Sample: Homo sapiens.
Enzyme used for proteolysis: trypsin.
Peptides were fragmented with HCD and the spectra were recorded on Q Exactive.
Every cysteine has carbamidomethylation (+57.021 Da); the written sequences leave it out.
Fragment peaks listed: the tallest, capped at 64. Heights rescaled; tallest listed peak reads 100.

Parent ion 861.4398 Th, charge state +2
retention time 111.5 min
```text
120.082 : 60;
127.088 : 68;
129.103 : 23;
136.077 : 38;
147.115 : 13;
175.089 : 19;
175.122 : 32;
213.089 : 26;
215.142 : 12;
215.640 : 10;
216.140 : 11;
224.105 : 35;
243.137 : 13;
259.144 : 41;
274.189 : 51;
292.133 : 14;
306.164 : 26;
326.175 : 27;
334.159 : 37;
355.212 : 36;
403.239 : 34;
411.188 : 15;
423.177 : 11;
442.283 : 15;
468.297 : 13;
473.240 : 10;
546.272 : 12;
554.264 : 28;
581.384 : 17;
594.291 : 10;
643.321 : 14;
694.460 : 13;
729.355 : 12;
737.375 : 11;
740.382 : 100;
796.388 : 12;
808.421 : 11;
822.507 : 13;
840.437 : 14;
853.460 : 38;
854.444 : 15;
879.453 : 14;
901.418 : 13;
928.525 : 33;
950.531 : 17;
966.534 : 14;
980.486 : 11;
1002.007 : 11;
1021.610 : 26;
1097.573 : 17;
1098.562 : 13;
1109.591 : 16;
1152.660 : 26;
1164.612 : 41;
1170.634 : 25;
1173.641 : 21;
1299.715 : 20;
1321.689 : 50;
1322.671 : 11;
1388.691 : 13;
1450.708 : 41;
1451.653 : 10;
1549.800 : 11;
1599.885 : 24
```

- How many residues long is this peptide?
  The peptide has 13 residues.

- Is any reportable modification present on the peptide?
  The answer is no.

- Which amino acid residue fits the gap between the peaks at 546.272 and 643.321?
  The two peaks differ by 97.049; this matches proline (P), residue mass 97.053.

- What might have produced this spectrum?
  1) FWYQMILPPHFDK - 99%

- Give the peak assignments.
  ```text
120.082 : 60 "immonium F";
127.088 : 68 "?";
129.103 : 23 "y1-H2O";
136.077 : 38 "immonium Y";
147.115 : 13 "y1";
175.089 : 19 "?";
175.122 : 32 "?";
213.089 : 26 "?";
215.142 : 12 "?";
215.640 : 10 "?";
216.140 : 11 "?";
224.105 : 35 "?";
243.137 : 13 "?";
259.144 : 41 "?";
274.189 : 51 "?";
292.133 : 14 "?";
306.164 : 26 "a2";
326.175 : 27 "?";
334.159 : 37 "b2";
355.212 : 36 "?";
403.239 : 34 "?";
411.188 : 15 "?";
423.177 : 11 "?";
442.283 : 15 "?";
468.297 : 13 "?";
473.240 : 10 "?";
546.272 : 12 "y4";
554.264 : 28 "?";
581.384 : 17 "?";
594.291 : 10 "?";
643.321 : 14 "y5";
694.460 : 13 "?";
729.355 : 12 "?";
737.375 : 11 "?";
740.382 : 100 "y6";
796.388 : 12 "?";
808.421 : 11 "?";
822.507 : 13 "?";
840.437 : 14 "?";
853.460 : 38 "y7";
854.444 : 15 "?";
879.453 : 14 "?";
901.418 : 13 "?";
928.525 : 33 "?";
950.531 : 17 "?";
966.534 : 14 "y8";
980.486 : 11 "?";
1002.007 : 11 "?";
1021.610 : 26 "?";
1097.573 : 17 "y9";
1098.562 : 13 "?";
1109.591 : 16 "?";
1152.660 : 26 "?";
1164.612 : 41 "?";
1170.634 : 25 "?";
1173.641 : 21 "?";
1299.715 : 20 "?";
1321.689 : 50 "?";
1322.671 : 11 "?";
1388.691 : 13 "y11";
1450.708 : 41 "?";
1451.653 : 10 "?";
1549.800 : 11 "?";
1599.885 : 24 "?"
```